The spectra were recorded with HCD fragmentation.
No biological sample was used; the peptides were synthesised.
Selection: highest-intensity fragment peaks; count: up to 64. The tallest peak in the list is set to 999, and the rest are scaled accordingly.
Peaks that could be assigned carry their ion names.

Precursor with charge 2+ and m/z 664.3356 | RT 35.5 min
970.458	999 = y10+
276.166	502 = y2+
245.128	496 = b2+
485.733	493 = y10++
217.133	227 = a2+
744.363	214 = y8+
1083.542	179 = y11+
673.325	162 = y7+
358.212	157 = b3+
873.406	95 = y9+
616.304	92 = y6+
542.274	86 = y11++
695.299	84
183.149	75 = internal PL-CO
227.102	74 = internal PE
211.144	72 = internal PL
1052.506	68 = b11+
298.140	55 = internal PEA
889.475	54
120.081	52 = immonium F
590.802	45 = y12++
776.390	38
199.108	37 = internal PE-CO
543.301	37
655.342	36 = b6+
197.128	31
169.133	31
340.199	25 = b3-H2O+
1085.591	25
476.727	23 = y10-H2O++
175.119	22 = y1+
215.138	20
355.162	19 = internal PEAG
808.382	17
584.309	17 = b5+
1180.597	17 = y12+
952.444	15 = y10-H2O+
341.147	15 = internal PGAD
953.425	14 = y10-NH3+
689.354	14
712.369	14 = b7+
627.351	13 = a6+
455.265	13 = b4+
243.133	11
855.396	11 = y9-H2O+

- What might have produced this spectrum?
  FPLPEAGPGADTR
Match confidence: 0.99

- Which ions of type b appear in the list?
  b2, b3, b4, b5, b6, b7 and b11.

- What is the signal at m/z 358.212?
  mz=358.212; ion=b3+; description=the first 3 residues (FPL), charge 1+

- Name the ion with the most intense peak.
  Peak at m/z 970.458, assigned y10+: the last 10 residues (PEAGPGADTR), charge 1+.